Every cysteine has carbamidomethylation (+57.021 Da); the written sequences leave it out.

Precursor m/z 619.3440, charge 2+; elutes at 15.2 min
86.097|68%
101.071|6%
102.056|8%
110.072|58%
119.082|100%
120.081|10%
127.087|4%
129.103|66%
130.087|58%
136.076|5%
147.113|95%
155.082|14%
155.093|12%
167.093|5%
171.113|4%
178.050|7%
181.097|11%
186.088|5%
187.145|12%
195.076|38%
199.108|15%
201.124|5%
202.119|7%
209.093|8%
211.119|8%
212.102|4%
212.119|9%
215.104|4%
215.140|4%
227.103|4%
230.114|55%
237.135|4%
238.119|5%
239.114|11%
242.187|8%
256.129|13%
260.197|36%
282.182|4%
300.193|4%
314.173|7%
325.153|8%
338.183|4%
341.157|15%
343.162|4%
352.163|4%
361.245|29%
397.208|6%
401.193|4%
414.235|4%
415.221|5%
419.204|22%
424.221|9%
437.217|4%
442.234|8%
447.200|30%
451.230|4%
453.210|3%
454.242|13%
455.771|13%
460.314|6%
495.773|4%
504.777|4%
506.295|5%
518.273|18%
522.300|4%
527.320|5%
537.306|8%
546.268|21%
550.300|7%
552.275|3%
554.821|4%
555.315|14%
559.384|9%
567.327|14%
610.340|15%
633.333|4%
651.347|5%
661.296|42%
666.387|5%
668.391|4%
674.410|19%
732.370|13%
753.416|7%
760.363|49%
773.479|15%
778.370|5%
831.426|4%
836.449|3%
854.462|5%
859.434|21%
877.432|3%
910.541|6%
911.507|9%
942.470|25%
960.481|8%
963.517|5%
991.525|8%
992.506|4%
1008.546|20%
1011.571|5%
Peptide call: EPTHVDVVTLK
Confidence in the match: 0.99
Molecular formula: C55H92N14O18; Theoretical neutral mass: 1236.6714 Da; Error: +1.7 ppm; Bond coverage: 10 of 10; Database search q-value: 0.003; Protein: DUF481 domain-containing protein (NITMOv2_0200, A0A0K2G6T4); Residues: 23-33; Species: Nitrospira moscoviensis; Cleavage: one end was not made by the enzyme; Order not shown by the fragments: none
Fragment annotation: 86.097 -> imm. L/I, 102.056 -> a1+, 110.072 -> imm. H, 129.103 -> y1-H2O+, 130.087 -> y1-NH3+, 147.113 -> y1+, 187.145 -> TL-CO internal, 199.108 -> a2+, 201.124 -> VT internal, 209.093 -> b2-H2O+, 211.119 -> TH-CO internal, 215.104 -> VD internal, 215.140 -> TL internal, 227.103 -> b2+, 237.135 -> HV internal, 239.114 -> TH internal, 242.187 -> y2-H2O+, 260.197 -> y2+, 282.182 -> VVT-H2O internal, 300.193 -> VVT internal, 314.173 -> VDV internal, 338.183 -> THV internal, 352.163 -> HVD internal, 361.245 -> y3+, 415.221 -> DVVT internal, 447.200 -> b4-H2O+, 451.230 -> HVDV internal, 453.210 -> THVD internal, 455.771 -> y8++, 460.314 -> y4+, 506.295 -> y9++, 546.268 -> b5-H2O+, 554.821 -> y10++, 559.384 -> y5+, 610.340 -> precursor-H2O++, 661.296 -> b6-H2O+, 674.410 -> y6+, 760.363 -> b7-H2O+, 773.479 -> y7+, 778.370 -> b7+, 859.434 -> b8-H2O+, 877.432 -> b8+, 910.541 -> y8+, 960.481 -> b9-H2O+

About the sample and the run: Organism of origin: Nitrospira moscoviensis. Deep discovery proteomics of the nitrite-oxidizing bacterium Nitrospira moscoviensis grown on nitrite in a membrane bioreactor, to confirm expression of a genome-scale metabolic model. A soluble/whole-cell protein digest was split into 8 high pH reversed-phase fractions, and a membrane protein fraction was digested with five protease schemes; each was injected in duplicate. Experimental condition: strain: M-1; genome: NZ_CP011801.1; material: cells; medium: NOB mineral salts medium with nitrite; setting: membrane bioreactor, steady state; extract: membrane protein fraction (DDM solubilised). The protein sample was treated with trypsin for digestion. The experiment used Q Exactive as its mass spectrometer.